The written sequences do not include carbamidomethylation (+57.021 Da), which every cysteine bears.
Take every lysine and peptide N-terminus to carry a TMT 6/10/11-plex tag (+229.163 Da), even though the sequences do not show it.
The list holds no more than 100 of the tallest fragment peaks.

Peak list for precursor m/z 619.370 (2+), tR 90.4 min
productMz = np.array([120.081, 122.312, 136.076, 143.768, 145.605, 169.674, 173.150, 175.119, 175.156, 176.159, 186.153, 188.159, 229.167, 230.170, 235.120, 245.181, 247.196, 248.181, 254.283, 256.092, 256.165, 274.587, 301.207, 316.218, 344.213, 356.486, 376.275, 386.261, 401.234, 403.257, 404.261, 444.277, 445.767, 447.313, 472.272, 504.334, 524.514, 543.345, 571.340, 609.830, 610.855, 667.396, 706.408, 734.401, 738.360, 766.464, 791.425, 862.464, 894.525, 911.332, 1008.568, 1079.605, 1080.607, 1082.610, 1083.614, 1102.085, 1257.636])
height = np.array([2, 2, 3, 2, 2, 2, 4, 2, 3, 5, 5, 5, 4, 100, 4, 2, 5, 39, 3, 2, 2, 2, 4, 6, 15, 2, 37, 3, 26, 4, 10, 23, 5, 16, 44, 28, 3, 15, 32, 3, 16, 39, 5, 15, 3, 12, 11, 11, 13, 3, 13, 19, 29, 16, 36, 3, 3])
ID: NGAVYGAK (firm, 99%)
PTMs: only the fixed ones; Formula: C50[13C]8H94N12[15N]2O15; Intensity explained: 64%; Bond coverage: 7 of 7; From protein: Peroxisomal membrane protein 4 (PXMP4, Q9Y6I8); Residues: 35-42; Protein's organism: Homo sapiens
Fragment ions:
230.170  cleaved tag
472.272  b3
667.396  y4
376.275  y1
571.340  b4
504.334  y3
401.234  b2
444.277  a3
447.313  y2
610.855  precursor-NH3^2
344.213  b1
543.345  a4
734.401  b5
894.525  y7
766.464  y5
791.425  b6
862.464  b7
316.218  a1
706.408  a5
136.076  immonium Y

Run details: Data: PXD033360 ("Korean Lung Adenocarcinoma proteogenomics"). The sample is from Homo sapiens. Recorded for this sample: material: lung tissue; clinical group: never-smoker lung adenocarcinoma without EGFR or ALK alteration; extract: tryptic peptides, high-pH reversed-phase fraction, global proteome; fraction: 3. Protease used: trypsin. Fragmentation: HCD; instrument: Q Exactive.